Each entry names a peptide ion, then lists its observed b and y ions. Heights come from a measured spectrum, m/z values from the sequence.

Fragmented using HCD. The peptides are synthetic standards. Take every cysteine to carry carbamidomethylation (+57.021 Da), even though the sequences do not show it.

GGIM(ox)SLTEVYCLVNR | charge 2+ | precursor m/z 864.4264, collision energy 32
| 175.119 | 12 | "y_1+"
| 228.134 | 35 | "b_3+"
| 289.162 | 19 | "y_2+"
| 375.170 | 15 | "b_4+"
| 388.230 | 11 | "y_3+"
| 462.202 | 7 | "b_5+"
| 501.314 | 9 | "y_4+"
| 575.286 | 5 | "b_6+"
| 661.345 | 22 | "y_5+"
| 676.333 | 2 | "b_7+"
| 805.376 | 2 | "b_8+"
| 824.408 | 51 | "y_6+"
| 923.477 | 36 | "y_7+"
| 1052.519 | 37 | "y_8+"
| 1153.567 | 100 | "y_9+"
| 1266.651 | 24 | "y_10+"
| 1353.683 | 40 | "y_11+"
| 1500.719 | 3 | "y_12+"

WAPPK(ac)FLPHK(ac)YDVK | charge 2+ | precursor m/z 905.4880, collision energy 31
| 147.113 | 6 | "y_1+"
| 246.181 | 14 | "y_2+"
| 258.124 | 11 | "b_2+"
| 361.208 | 6 | "y_3+"
| 524.271 | 7 | "y_4+"
| 679.877 | 2 | "y_10++"
| 694.377 | 6 | "y_5+"
| 728.403 | 17 | "y_11++"
| 776.930 | 100 | "y_12++"
| 831.436 | 3 | "y_6+"
| 928.489 | 25 | "y_7+"
| 1041.573 | 9 | "y_8+"
| 1188.641 | 6 | "y_9+"
| 1455.799 | 7 | "y_11+"
| 1552.852 | 2 | "y_12+"

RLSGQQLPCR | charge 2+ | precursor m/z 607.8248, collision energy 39
| 175.119 | 100 | "y_1+"
| 432.202 | 27 | "y_3+"
| 542.305 | 18 | "b_5+"
| 545.286 | 9 | "y_4+"
| 670.363 | 45 | "b_6+"
| 783.447 | 55 | "b_7+"
| 858.425 | 9 | "y_7+"
| 945.457 | 27 | "y_8+"
| 1040.531 | 9 | "b_9+"
| 1058.541 | 27 | "y_9+"

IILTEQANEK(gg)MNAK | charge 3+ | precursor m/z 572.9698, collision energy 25
| 147.113 | 3 | "y_1+"
| 218.150 | 2 | "y_2+"
| 227.175 | 23 | "b_2+"
| 332.193 | 4 | "y_3+"
| 340.259 | 3 | "b_3+"
| 463.233 | 4 | "y_4+"
| 474.732 | 1 | "y_7++"
| 574.280 | 4 | "y_9++"
| 638.801 | 10 | "y_10++"
| 689.325 | 25 | "y_11++"
| 705.371 | 5 | "y_5+"
| 745.867 | 100 | "y_12++"
| 802.409 | 15 | "y_13++"
| 834.414 | 4 | "y_6+"
| 948.457 | 11 | "y_7+"
| 1019.494 | 9 | "y_8+"
| 1147.552 | 4 | "y_9+"
| 1276.595 | 3 | "y_10+"

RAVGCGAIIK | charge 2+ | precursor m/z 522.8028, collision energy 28
| 147.113 | 38 | "y_1+"
| 260.197 | 35 | "y_2+"
| 301.147 | 3 | "b_6++"
| 336.666 | 17 | "b_7++"
| 373.281 | 4 | "y_3+"
| 393.208 | 8 | "b_8++"
| 449.750 | 1 | "b_9++"
| 544.266 | 1 | "b_5+"
| 601.287 | 9 | "b_6+"
| 672.325 | 54 | "b_7+"
| 785.409 | 100 | "b_8+"
| 817.460 | 1 | "y_8+"
| 888.497 | 3 | "y_9+"
| 898.493 | 45 | "b_9+"

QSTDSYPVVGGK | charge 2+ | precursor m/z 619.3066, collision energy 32
| 147.113 | 8 | "y_1+"
| 204.134 | 10 | "y_2+"
| 216.098 | 12 | "b_2+"
| 261.156 | 60 | "y_3+"
| 278.676 | 2 | "y_6++"
| 317.146 | 2 | "b_3+"
| 360.224 | 44 | "y_4+"
| 432.173 | 1 | "b_4+"
| 459.293 | 6 | "y_5+"
| 556.345 | 100 | "y_6+"
| 719.409 | 24 | "y_7+"
| 806.441 | 26 | "y_8+"
| 921.468 | 16 | "y_9+"
| 1022.515 | 18 | "y_10+"
| 1091.500 | 2 | "b_11+"
| 1109.547 | 7 | "y_11+"

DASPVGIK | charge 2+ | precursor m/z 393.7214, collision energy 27
| 147.113 | 10 | "y_1+"
| 187.071 | 59 | "b_2+"
| 257.173 | 29 | "y_5++"
| 260.197 | 3 | "y_2+"
| 274.103 | 11 | "b_3+"
| 300.689 | 13 | "y_6++"
| 317.218 | 26 | "y_3+"
| 416.287 | 13 | "y_4+"
| 513.340 | 82 | "y_5+"
| 600.372 | 100 | "y_6+"
| 671.409 | 3 | "y_7+"

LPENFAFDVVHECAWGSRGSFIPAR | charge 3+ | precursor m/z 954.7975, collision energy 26
| 211.144 | 10 | "b_2+"
| 601.298 | 10 | "b_5+"
| 865.913 | 40 | "y_15++"
| 915.447 | 20 | "y_16++"
| 964.981 | 30 | "y_17++"
| 1022.495 | 30 | "y_18++"
| 1096.029 | 40 | "y_19++"
| 1131.547 | 50 | "y_20++"
| 1132.567 | 100 | "b_10+"
| 1262.103 | 10 | "y_22++"
| 1326.624 | 20 | "y_23++"

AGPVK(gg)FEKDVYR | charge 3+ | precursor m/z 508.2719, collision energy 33
| 129.066 | 19 | "b_2+"
| 175.119 | 13 | "y_1+"
| 226.119 | 5 | "b_3+"
| 338.182 | 13 | "y_2+"
| 340.690 | 10 | "y_5++"
| 405.211 | 3 | "y_6++"
| 437.251 | 27 | "y_3+"
| 478.745 | 12 | "y_7++"
| 552.278 | 53 | "y_4+"
| 599.814 | 100 | "y_8++"
| 649.349 | 68 | "y_9++"
| 680.373 | 19 | "y_5+"
| 697.875 | 78 | "y_10++"
| 726.386 | 57 | "y_11++"
| 809.415 | 18 | "y_6+"
| 956.484 | 35 | "y_7+"
| 1198.621 | 10 | "y_8+"
| 1297.690 | 4 | "y_9+"

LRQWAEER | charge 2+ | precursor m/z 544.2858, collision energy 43
| 175.119 | 100 | "y_1+"
| 270.192 | 21 | "b_2+"
| 304.162 | 65 | "y_2+"
| 398.251 | 12 | "b_3+"
| 433.204 | 9 | "y_3+"
| 487.744 | 6 | "y_7++"
| 504.241 | 20 | "y_4+"
| 584.330 | 10 | "b_4+"
| 655.367 | 14 | "b_5+"
| 690.321 | 23 | "y_5+"
| 784.410 | 19 | "b_6+"
| 818.379 | 21 | "y_6+"

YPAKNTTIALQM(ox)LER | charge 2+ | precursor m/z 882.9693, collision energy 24
| 460.255 | 50 | "b_4+"
| 801.438 | 50 | "y_14++"
| 876.461 | 100 | "y_7+"
| 1305.683 | 100 | "y_11+"